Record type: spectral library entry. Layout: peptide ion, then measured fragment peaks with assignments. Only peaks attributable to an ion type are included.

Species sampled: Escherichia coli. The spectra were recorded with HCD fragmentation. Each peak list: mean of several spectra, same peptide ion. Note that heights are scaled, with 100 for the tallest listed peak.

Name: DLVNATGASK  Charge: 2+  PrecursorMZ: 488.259
129.103	18	y1-H2O
130.087	9	y1-NH3
147.113	15	y1
158.092	11	NA-CO internal
186.087	6	NA internal
186.124	3	VN-CO internal
201.124	100	a2
214.119	5	VN internal
216.134	4	y2-H2O
229.117	36	b2
234.145	10	y2
287.135	3	NAT internal
305.181	5	y3
362.203	14	y4
463.251	14	y5
534.289	14	y6
630.321	3	y7-H2O
631.305	7	y7-NH3
648.332	32	y7
730.372	2	y8-NH3
747.400	19	y8
Reliability: secure, 99%

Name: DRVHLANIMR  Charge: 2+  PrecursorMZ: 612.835
86.097	100	imm L/I
104.053	12	imm M
110.072	80	imm H
112.087	10	imm R-NH3
158.092	11	y1-NH3
175.119	87	y1
255.109	18	b2-NH3
272.135	12	b2
289.133	9	y2-NH3
403.717	24	b7 2+
427.737	13	y7 2+
460.258	7	b8 2+
491.235	7	b4-NH3
546.809	13	y9-NH3 2+
555.321	93	y9 2+
603.829	22	p-H2O 2+
604.323	64	y5
717.407	20	y6
778.433	11	a7
806.418	17	b7
854.465	19	y7
891.513	8	a8
919.509	7	b8
953.533	18	y8
1022.553	9	a9
1050.552	11	b9
Reliability: secure, 99%